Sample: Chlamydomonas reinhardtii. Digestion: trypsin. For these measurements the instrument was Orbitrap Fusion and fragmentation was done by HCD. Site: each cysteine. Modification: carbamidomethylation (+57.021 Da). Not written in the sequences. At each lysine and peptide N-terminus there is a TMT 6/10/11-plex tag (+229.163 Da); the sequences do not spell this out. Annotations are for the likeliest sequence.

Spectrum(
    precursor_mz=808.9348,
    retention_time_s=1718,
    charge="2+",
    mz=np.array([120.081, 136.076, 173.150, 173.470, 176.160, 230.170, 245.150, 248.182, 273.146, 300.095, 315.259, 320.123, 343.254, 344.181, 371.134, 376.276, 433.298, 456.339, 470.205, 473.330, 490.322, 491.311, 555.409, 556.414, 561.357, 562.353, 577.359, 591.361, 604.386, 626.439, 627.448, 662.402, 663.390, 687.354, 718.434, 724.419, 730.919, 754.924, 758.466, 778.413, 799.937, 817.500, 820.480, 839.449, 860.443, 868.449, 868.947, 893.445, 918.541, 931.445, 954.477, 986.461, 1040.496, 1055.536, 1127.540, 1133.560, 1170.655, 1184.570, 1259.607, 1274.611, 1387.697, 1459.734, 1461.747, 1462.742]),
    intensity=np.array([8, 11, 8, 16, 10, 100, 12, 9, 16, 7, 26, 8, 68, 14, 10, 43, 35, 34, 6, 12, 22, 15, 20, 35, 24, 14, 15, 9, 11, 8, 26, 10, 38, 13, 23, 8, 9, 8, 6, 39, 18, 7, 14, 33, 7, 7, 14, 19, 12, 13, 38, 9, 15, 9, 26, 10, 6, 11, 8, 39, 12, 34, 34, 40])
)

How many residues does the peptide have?
The peptide is 10 residues long.

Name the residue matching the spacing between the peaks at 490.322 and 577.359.
The match is serine (S): gap 87.037, residue mass 87.032.

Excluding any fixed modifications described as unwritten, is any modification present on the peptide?
Nope.

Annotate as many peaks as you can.
376.276 (y(1)+), 433.298 (y(2)+), 663.390 (y(4)+), 778.413 (y(5)+), 893.445 (y(6)+), 1127.540 (y(8)+), 1274.611 (y(9)+), 343.254 (b(1)+), 490.322 (b(2)+), 577.359 (b(3)+), 724.419 (b(4)+), 839.449 (b(5)+), 954.477 (b(6)+), 1055.536 (b(7)+), 1184.570 (b(8)+), 315.259 (a(1)+), 799.937 (prec-H2O++), 120.081 (immonium F), 230.170 (cleaved tag)

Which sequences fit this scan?
LFSFDDTEGK (very high)

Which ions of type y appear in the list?
y1, y2, y4, y5, y6, y8 and y9.